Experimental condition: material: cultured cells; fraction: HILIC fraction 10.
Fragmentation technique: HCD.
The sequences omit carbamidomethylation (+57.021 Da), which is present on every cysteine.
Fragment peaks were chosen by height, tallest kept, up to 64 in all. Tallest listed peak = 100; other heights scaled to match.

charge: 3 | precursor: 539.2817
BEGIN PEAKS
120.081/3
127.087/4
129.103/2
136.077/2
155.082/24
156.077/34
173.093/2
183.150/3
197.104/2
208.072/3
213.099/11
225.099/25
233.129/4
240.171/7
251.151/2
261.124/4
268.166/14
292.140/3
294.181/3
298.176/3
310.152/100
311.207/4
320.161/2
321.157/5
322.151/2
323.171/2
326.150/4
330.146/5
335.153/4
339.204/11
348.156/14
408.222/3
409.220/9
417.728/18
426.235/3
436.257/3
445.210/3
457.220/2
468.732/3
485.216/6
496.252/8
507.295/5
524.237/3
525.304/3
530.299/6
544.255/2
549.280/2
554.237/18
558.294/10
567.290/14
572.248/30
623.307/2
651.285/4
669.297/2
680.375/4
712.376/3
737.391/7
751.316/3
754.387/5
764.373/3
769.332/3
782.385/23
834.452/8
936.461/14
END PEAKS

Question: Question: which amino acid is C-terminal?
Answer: Histidine, i.e. H.

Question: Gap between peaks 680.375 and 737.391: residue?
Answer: Here the gap is 57.016, a match for glycine (G) with its residue mass of 57.021.

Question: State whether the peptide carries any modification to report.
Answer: No modifications to list.

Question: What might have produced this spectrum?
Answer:
1. SHPYSPLPGLASVPGH [near certain]

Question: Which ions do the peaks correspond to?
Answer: internal PG-28 (127.087), Y immonium (136.077), internal PG (155.082), y1 (156.077), a2 (197.104), y2 (213.099), b2 (225.099), internal PY-28 (233.129), internal PY (261.124), internal LPG (268.166), y3-18 (292.140), internal SPL (298.176), y3 (310.152), b3 (322.151), b6-18^2 (326.150), internal PYS-18 (330.146), b6^2 (335.153), internal PGLA (339.204), internal PYS (348.156), y4 (409.220), y9^2 (417.728), internal PGLAS (426.235), internal PYSP (445.210), a4 (457.220), b9^2 (468.732), b4 (485.216), y5 (496.252), internal PGLASV (525.304), a5 (544.255), y6-18 (549.280), b5-18 (554.237), internal PYSPL (558.294), y6 (567.290), b5 (572.248), b6-18 (651.285), b6 (669.297), y7 (680.375), y8 (737.391), a7 (754.387), b7-18 (764.373), b7 (782.385), y9 (834.452), b9 (936.461)